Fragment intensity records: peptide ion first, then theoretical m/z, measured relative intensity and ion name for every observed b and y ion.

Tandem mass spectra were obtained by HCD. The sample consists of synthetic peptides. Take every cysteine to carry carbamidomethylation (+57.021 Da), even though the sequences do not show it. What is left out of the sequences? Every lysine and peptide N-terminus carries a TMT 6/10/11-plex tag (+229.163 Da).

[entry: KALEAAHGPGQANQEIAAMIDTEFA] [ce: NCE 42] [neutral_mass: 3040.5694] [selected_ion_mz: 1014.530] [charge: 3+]
n	Product m/z	rel. int. [%]	Annotation
1	237.123	42.9	y2
2	450.800	46.4	b4(2+)
3	486.318	39.3	b5(2+)
4	521.837	98.2	b6(2+)
5	587.428	89.3	b1
6	590.366	82.1	b7(2+)
7	618.877	85.7	b8(2+)
8	658.465	46.4	b2
9	695.914	30.4	b10(2+)
10	759.943	100.0	b11(2+)
11	795.462	50.0	b12(2+)
12	852.483	64.3	b13(2+)
13	900.592	55.4	b4
14	916.513	71.4	b14(2+)
15	971.629	66.1	b5
16	981.034	92.9	b15(2+)
17	1042.666	75.0	b6
18	1179.725	58.9	b7
19	1236.746	26.8	b8
//

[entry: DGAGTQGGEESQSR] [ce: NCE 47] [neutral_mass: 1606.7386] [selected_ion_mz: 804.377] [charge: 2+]
n	Product m/z	rel. int. [%]	Annotation
1	175.119	95.0	y1
2	262.151	30.0	y2
3	345.197	100.0	b1
4	402.219	57.0	b2
5	473.256	46.0	b3
6	477.242	72.0	y4
7	530.277	62.0	b4
8	606.284	27.0	y5
9	631.325	31.0	b5
10	759.383	42.0	b6
11	816.405	21.0	b7
12	849.370	16.0	y8
13	873.426	24.0	b8
14	977.428	12.0	y9
15	1263.556	29.0	y13
//

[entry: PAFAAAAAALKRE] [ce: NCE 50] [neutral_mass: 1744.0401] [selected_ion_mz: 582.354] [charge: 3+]
n	Product m/z	rel. int. [%]	Annotation
1	148.060	2.0	y1
2	304.162	12.0	y2
3	327.223	3.0	b1
4	331.213	2.0	y3(2+)
5	398.260	71.0	b2
6	545.328	80.0	b3
7	565.348	4.0	y9(2+)
8	600.867	5.0	y10(2+)
9	616.366	100.0	b4
10	661.419	5.0	y3
11	674.401	4.0	y11(2+)
12	687.403	83.0	b5
13	758.440	44.0	b6
14	774.503	4.0	y4
15	829.477	21.0	b7
16	845.541	6.0	y5
17	900.514	14.0	b8
18	916.578	10.0	y6
19	971.551	8.0	b9
20	987.615	10.0	y7
21	1058.652	10.0	y8
22	1129.689	15.0	y9
23	1200.726	14.0	y10
24	1347.795	7.0	y11
25	1418.832	6.0	y12
//

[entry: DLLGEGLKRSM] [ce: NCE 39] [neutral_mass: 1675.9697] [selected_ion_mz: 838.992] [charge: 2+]
n	Product m/z	rel. int. [%]	Annotation
1	150.058	3.0	y1
2	345.197	100.0	b1
3	393.191	5.0	y3
4	458.281	35.0	b2
5	460.781	7.0	y6(2+)
6	571.365	18.0	b3
7	610.355	6.0	y9(2+)
8	628.387	8.0	b4
9	642.900	5.0	b8(2+)
10	666.897	36.0	y10(2+)
11	720.951	4.0	b9(2+)
12	750.449	6.0	y4
13	757.429	11.0	b5
14	814.451	6.0	b6
15	920.555	16.0	y6
16	927.535	5.0	b7
17	1106.619	17.0	y8
18	1219.703	9.0	y9
19	1332.787	20.0	y10
//

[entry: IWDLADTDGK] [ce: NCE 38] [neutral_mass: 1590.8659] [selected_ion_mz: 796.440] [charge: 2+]
n	Product m/z	rel. int. [%]	Annotation
1	343.254	66.0	b1
2	376.276	10.0	y1
3	433.297	100.0	y2
4	529.334	11.0	b2
5	548.324	9.0	y3
6	644.361	55.0	b3
7	649.372	26.0	y4
8	757.445	11.0	b4
9	764.399	11.0	y5
10	828.482	6.0	b5
11	835.436	12.0	y6
12	943.509	12.0	b6
13	948.520	14.0	y7
14	1044.556	2.0	b7
15	1063.547	6.0	y8
16	1159.583	7.0	b8
17	1249.626	8.0	y9
//

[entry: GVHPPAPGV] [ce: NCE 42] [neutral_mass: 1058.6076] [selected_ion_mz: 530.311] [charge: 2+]
n	Product m/z	rel. int. [%]	Annotation
1	175.108	2.0	y2
2	272.160	41.0	y3
3	287.192	11.0	b1
4	310.690	19.0	b4(2+)
5	343.198	3.0	y4
6	359.216	3.0	b5(2+)
7	386.260	47.0	b2
8	394.734	10.0	b6(2+)
9	440.250	2.0	y5
10	523.319	100.0	b3
11	537.303	16.0	y6
12	620.372	4.0	b4
13	788.462	2.0	b6
//

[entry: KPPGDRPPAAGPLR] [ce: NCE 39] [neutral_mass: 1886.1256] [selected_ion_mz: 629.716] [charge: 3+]
n	Product m/z	rel. int. [%]	Annotation
1	175.119	81.0	y1
2	294.218	22.0	b1(2+)
3	341.206	6.0	y7(2+)
4	389.732	12.0	y8(2+)
5	467.783	64.0	y9(2+)
6	477.295	43.0	b5(2+)
7	555.345	43.0	b6(2+)
8	587.428	82.0	b1
9	602.333	9.0	y12(2+)
10	650.860	61.0	y13(2+)
11	681.404	14.0	y7
12	723.435	8.0	b10(2+)
13	751.946	25.0	b11(2+)
14	778.457	100.0	y8
15	800.472	12.0	b12(2+)
16	857.014	53.0	b13(2+)
17	934.558	11.0	y9
18	953.582	10.0	b5
//

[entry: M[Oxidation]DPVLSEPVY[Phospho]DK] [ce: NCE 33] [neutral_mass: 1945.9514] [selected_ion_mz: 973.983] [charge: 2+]
n	Product m/z	rel. int. [%]	Annotation
1	376.276	100.0	y1
2	377.206	17.0	b1
3	491.303	11.0	y2
4	492.233	100.0	b2
5	688.354	17.0	b4
6	728.370	4.0	y10(2+)
7	734.332	12.0	y3
8	801.438	17.0	b5
9	888.470	9.0	b6
10	930.453	81.0	y5
11	1017.512	24.0	b7
12	1059.496	8.0	y6
13	1146.528	32.0	y7
14	1259.612	17.0	y8
15	1455.733	59.0	y10
16	1570.760	5.0	y11
17	1571.690	7.0	b11
//

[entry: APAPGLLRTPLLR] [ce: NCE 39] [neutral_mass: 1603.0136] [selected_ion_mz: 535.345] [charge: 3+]
n	Product m/z	rel. int. [%]	Annotation
1	175.119	100.0	y1
2	249.674	5.0	y4(2+)
3	288.203	6.0	y2
4	300.197	4.0	y5(2+)
5	301.207	54.0	b1
6	378.248	3.0	y6(2+)
7	398.260	7.0	b2
8	401.287	3.0	y3
9	434.790	2.0	y7(2+)
10	469.297	55.0	b3
11	498.340	35.0	y4
12	503.324	24.0	b8(2+)
13	553.848	18.0	b9(2+)
14	568.369	13.0	y10(2+)
15	599.388	32.0	y5
16	602.374	3.0	b10(2+)
17	603.888	7.0	y11(2+)
18	623.371	53.0	b5
19	652.414	99.0	y12(2+)
20	658.916	60.0	b11(2+)
21	715.458	37.0	b12(2+)
22	736.456	27.0	b6
23	849.540	5.0	b7
24	1135.731	3.0	y10
//

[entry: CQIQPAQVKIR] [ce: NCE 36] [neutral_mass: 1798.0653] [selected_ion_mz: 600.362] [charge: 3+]
n	Product m/z	rel. int. [%]	Annotation
1	175.119	89.0	y1
2	288.203	16.0	y2
3	323.234	3.0	y3(2+)
4	372.768	4.0	y4(2+)
5	390.201	30.0	b1
6	436.798	4.0	y5(2+)
7	472.316	3.0	y6(2+)
8	518.259	74.0	b2
9	520.843	44.0	y7(2+)
10	584.872	14.0	y8(2+)
11	631.344	64.0	b3
12	641.414	14.0	y9(2+)
13	645.461	11.0	y3
14	705.443	19.0	y10(2+)
15	744.529	10.0	y4
16	756.442	30.0	b9(2+)
17	759.402	91.0	b4
18	812.984	31.0	b10(2+)
19	927.492	10.0	b6
20	943.625	13.0	y6
21	1040.678	100.0	y7
22	1055.551	7.0	b7
23	1154.619	2.0	b8
24	1168.736	24.0	y8
25	1409.879	2.0	y10
//

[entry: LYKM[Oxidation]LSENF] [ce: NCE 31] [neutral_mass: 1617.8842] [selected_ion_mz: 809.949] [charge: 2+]
n	Product m/z	rel. int. [%]	Annotation
1	166.086	3.6	y1
2	280.129	10.7	y2
3	343.254	41.1	b1
4	409.172	3.6	y3
5	496.204	1.8	y4
6	505.809	17.9	b4(2+)
7	506.318	26.8	b2
8	562.351	30.3	b5(2+)
9	605.867	28.6	b6(2+)
10	670.388	75.0	b7(2+)
11	727.410	100.0	b8(2+)
12	863.576	14.3	b3
13	1010.611	5.4	b4
14	1113.581	8.9	y7
15	1123.695	7.1	b5
16	1210.727	5.4	b6
17	1276.645	21.4	y8
18	1339.770	5.4	b7
//